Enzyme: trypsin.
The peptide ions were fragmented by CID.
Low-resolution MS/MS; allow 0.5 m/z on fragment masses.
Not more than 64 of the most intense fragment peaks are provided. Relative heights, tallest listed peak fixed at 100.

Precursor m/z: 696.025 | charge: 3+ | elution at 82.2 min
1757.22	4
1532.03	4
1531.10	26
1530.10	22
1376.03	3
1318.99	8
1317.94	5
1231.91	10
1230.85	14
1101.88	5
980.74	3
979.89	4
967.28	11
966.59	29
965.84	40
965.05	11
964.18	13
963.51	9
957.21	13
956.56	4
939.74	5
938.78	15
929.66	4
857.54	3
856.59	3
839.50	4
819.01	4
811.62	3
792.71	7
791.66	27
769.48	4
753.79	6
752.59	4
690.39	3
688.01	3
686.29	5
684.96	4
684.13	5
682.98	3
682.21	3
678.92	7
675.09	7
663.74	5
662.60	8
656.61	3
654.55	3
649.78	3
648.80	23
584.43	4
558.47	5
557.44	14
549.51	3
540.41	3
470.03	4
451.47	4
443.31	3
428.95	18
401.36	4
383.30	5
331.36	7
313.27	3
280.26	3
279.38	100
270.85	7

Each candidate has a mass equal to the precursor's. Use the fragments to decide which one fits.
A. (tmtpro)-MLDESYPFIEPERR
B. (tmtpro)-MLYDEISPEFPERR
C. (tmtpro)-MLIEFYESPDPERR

Answer C: (tmtpro)-MLIEFYESPDPERR.

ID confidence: 99%
Peak identities: [(279.38, "y4++"), (331.36, "y2"), (428.95, "y7++"), (443.31, "y3-NH3"), (540.41, "y4-NH3"), (549.51, "b2"), (557.44, "y4"), (558.47, "y4 isotope"), (648.80, "y10++"), (654.55, "y5-H2O"), (662.60, "b3"), (752.59, "y6-NH3"), (791.66, "b4"), (792.71, "b4 isotope"), (856.59, "y7"), (938.78, "b5"), (939.74, "b5 isotope"), (956.56, "b13++"), (1101.88, "b6"), (1230.85, "b7"), (1231.91, "b7 isotope"), (1317.94, "b8"), (1530.10, "b10"), (1531.10, "b10 isotope")]